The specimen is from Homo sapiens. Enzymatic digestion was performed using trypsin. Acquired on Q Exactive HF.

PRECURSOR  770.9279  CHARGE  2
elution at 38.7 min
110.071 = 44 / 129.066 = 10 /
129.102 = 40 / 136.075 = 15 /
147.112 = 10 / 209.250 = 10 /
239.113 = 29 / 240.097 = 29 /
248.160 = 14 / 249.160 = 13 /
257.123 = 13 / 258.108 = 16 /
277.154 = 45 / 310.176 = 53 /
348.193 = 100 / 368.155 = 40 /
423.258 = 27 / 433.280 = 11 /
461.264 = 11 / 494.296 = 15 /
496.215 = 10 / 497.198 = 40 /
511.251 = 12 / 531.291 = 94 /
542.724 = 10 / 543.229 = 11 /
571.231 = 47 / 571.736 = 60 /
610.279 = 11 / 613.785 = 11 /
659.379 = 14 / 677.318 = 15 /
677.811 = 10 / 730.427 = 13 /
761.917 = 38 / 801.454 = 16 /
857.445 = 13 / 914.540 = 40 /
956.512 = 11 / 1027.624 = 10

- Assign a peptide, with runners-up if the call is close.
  {"QQQEILAAKPWTK": "99%"}

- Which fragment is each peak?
  y1-H2O at 129.102 | y1 at 147.112 | b2-H2O at 239.113 | b2-NH3 at 240.097 | y2 at 248.160 | b2 at 257.123 | internal-QE at 258.108 | b3-NH3 at 368.155 | b4-H2O at 496.215 | b4-NH3 at 497.198 | y4 at 531.291 | b5-NH3 at 610.279 | y5 at 659.379 | y6 at 730.427 | p-H2O²⁺ at 761.917 | y7 at 801.454 | y8 at 914.540 | y9 at 1027.624

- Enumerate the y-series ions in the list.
  y1, y2, y4, y5, y6, y7, y8 and y9.